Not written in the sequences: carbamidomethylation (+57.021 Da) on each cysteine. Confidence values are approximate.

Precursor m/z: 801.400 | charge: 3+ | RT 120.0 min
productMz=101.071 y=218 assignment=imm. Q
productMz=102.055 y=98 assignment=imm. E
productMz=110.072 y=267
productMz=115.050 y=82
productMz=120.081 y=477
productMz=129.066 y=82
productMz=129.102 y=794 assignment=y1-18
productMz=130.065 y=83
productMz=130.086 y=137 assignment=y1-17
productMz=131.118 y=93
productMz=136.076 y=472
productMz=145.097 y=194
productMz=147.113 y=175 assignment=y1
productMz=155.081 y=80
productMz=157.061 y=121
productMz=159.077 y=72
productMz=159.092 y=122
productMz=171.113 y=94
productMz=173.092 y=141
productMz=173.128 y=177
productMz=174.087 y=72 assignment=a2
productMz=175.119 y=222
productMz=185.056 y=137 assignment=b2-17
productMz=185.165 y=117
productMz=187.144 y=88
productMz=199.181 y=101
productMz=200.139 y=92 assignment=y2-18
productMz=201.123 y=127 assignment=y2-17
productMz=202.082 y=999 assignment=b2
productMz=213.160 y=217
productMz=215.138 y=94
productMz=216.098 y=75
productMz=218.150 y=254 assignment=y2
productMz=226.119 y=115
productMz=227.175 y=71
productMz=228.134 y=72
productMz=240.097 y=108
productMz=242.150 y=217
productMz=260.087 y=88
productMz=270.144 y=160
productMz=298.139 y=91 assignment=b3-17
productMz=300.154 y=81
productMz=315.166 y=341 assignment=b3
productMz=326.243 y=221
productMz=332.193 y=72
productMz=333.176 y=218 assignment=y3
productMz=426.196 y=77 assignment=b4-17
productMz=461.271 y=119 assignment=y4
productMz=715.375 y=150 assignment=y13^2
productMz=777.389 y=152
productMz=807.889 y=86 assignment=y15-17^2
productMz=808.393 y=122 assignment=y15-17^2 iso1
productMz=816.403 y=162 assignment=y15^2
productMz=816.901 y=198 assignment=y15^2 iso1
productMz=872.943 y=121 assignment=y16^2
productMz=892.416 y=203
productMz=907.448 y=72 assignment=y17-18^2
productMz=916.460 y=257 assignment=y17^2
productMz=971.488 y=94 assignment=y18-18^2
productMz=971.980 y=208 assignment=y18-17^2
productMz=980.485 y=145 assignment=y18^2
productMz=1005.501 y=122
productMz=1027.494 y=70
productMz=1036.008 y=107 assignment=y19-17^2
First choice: SNLQQSISDAEQRGENALKDAK, near certain, 99%
Modified residues: none; Chemical formula: C97H164N32O39; Monoisotopic mass: 2401.1833 Da; Intensity explained: 52%; Order taken from the database: S1-N2, S8-D9, A10-L18

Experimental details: Source organism: Homo sapiens. The sample: material: peripheral blood mononuclear cells; treatment: inflammatory stimulation plus dexamethasone; extract: cytoplasmic proteins. Fragmentation = HCD.